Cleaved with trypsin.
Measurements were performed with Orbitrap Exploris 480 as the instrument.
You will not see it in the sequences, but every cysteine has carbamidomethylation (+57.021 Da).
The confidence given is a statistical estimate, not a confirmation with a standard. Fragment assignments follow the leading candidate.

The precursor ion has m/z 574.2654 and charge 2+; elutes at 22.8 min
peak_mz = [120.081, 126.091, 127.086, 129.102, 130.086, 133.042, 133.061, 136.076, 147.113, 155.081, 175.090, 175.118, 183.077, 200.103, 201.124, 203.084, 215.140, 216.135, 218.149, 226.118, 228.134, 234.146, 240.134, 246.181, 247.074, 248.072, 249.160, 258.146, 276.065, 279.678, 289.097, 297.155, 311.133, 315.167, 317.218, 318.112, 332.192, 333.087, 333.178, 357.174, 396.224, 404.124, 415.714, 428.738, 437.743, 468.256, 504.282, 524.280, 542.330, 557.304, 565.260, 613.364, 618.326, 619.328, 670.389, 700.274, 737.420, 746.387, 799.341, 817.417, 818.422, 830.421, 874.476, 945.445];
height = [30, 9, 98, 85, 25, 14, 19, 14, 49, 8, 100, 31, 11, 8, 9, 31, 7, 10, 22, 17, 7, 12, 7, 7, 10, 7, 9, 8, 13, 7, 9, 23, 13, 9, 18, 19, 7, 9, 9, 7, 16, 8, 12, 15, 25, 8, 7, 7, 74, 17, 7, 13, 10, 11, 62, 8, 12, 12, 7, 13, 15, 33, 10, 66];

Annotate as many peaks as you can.
y1 +K (147.11), y2 +V (246.18), y3 +A (317.22), y5 +PQ (542.33), y6 +A (613.36), y7 +G (670.39), y8 +C (830.42), y8++ (415.71), y9 +D (945.45), b2 +AM (203.08), b3 +D (318.11), y1-H2O (129.10), y1-NH3 (130.09), a2 (175.09), prec-H2O++ (565.26), internal-QA (200.10), internal-PQ (226.12), internal-MD (247.07), internal-DC-CO (248.07), internal-DC (276.07), internal-CGA (289.10), internal-APQ (297.16), internal-DCG (333.09), internal-PQAV (396.22), internal-DCGA (404.12), C(cam) immonium (133.04)

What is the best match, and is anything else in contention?
AMDCGAPQAVK
Chance of being right: 99%

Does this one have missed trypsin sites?
There are none.